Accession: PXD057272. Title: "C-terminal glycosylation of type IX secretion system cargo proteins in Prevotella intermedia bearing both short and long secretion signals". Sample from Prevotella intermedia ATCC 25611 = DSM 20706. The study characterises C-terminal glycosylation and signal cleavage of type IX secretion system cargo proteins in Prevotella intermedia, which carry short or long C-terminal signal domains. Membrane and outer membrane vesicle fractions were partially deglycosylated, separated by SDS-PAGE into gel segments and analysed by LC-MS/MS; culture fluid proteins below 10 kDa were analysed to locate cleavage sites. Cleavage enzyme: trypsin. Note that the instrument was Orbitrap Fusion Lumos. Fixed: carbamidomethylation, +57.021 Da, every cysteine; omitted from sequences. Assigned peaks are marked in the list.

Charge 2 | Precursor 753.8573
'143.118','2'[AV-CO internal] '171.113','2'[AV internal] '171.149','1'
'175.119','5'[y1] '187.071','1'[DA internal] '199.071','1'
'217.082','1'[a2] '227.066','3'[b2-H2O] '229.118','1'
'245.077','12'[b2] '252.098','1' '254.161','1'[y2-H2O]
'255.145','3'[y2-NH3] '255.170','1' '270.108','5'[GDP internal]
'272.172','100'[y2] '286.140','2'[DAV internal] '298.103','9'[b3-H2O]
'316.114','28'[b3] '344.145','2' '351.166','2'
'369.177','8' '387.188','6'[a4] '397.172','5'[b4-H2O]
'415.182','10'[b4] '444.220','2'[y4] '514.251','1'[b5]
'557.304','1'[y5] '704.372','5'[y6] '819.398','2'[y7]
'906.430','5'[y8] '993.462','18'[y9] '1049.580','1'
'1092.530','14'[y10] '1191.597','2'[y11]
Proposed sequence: EDAVVSSDFLGDPR
Chance of being right: 99%
Molecular formula: C64H99N17O25
Calculated monoisotopic mass: 1505.6998 Da
Precursor mass error: +0.2 ppm
Bond coverage: 11 of 13
Measured neutral mass: 1505.700 Da
Specificity: one end was not made by the enzyme
Residues whose order the peaks leave open: E1-D2, G11-D12